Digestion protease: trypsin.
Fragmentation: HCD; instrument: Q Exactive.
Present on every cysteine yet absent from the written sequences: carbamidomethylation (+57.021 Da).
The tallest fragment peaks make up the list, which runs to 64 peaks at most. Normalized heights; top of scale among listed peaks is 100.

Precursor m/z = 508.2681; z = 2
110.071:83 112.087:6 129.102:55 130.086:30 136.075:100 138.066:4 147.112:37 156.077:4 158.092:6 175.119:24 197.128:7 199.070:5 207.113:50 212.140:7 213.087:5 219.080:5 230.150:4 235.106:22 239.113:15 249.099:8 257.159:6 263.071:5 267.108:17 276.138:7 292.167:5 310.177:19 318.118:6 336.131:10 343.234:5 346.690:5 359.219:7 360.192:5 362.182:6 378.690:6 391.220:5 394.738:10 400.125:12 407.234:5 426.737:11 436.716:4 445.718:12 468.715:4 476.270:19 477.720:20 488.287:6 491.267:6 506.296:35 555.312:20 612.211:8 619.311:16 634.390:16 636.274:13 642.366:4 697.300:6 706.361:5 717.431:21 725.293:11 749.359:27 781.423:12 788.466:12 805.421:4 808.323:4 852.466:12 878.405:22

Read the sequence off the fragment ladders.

Given a precursor m/z of 508.2681 and a charge of 2+, the neutral mass equals 1014.522 Da.

The y-ion series, read from the C-terminus, with a start of 19.018 (water plus a proton):
y1 147.112: +128.094 = K
y2 310.177: +163.065 = Y
y4 506.296: +196.119 = a mass that would fit P + V
y5 634.390: +128.094 = K
y6 781.423: +147.033 = M(+15.99)
y7 852.466: +71.043 = A
Step from the final y ion to the whole peptide (MH+): 163.06 = Y

b ions, from the N-terminus, starting at a proton (1.007):
b2 235.106: +234.099 = a mass that would fit A + Y, or F + S, or H + P
b ion 706.361: +471.255 = a gap, left open
What is left from the last b ion to MH+ less water: 291.16 = a mass that would fit K + Y

The steps fix YAM(ox)K{196.119}YK, where a mass stands for residues that they leave open.

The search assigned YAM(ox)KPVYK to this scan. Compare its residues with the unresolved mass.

196.119: PV, 196.121 by calculation
The peptide's calculated mass is 1014.521 Da.

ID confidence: almost certain, 99%
Matched peaks: y1-H2O at 129.102, y1-NH3 at 130.086, Y immonium at 136.075, y1 at 147.112, a2 at 207.113, b2 at 235.106, y2-H2O at 292.167, y2 at 310.177, y6-CH4SO++ at 359.219, internal PVY at 360.192, y6++ at 391.220, y7-CH4SO++ at 394.738, y7++ at 426.737, precursor-CH4SO++ at 476.270, y4-H2O at 488.287, y4 at 506.296, y5 at 634.390, b6-CH4SO at 642.366, b6 at 706.361, y6-CH4SO at 717.431, y6 at 781.423, y7-CH4SO at 788.466, b7-CH4SO at 805.421, y7 at 852.466